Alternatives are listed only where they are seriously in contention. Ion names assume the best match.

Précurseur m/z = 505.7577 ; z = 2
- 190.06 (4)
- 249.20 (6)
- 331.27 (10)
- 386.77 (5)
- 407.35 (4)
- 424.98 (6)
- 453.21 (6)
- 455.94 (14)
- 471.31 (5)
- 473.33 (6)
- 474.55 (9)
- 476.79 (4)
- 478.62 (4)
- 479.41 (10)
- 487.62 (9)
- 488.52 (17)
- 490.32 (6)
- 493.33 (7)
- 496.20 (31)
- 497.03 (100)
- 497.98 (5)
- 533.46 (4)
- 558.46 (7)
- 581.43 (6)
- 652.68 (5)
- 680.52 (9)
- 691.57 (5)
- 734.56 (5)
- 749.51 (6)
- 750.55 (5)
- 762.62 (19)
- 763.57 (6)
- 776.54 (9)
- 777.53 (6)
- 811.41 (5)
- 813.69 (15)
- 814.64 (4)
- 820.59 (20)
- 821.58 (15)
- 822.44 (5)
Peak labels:
331.27  y3 +SPK
558.46  y5 +QV
762.62  y7 +GF
249.20  b2 +[-17.0265]-QH
453.21  b4 +GF
581.43  b5 +Q
680.52  b6 +V
749.51  b7-H2O
497.03  precursor-H2O²⁺
763.57  y7 13C
ID: [-17.0265]-QHGFQVSPK
Chance of being right: 90%
Also possible: none
Formula: C46H67N13O13
Theoretical neutral mass: 1009.4981 Da
Precursor error: +2.7 ppm
Intensity explained: 42%
Cleavages seen: 4 of 8
Source protein: Calcium-transporting ATPase (SELMODRAFT_266601, D8QTC3)
Position in protein: 98-106
Order not fixed by the main ion series: Q1-H2, G3-F4, S7-K9

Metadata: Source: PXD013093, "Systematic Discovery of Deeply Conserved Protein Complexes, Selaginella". Sample source (organism): Selaginella moellendorffii. Native extract in Tris/NaCl/NP40 buffer; SEC or triple-column ion exchange (PolyWax, PolyWax, PolyCAT) HPLC fractionation; SP3 or ultrafiltration buffer exchange, reduction/alkylation, trypsin digest, C18 desalting; 75 min data-dependent LC-MS/MS on Orbitrap Fusion/Lumos. Recorded for this sample: run type: fraction series; material: green tissue; extract: native protein extract, size exclusion chromatography; fraction: SEC fraction 06. The digesting enzyme was trypsin. MS instrument: Orbitrap Fusion Lumos. MS2 resolution: low (0.5 m/z tolerance).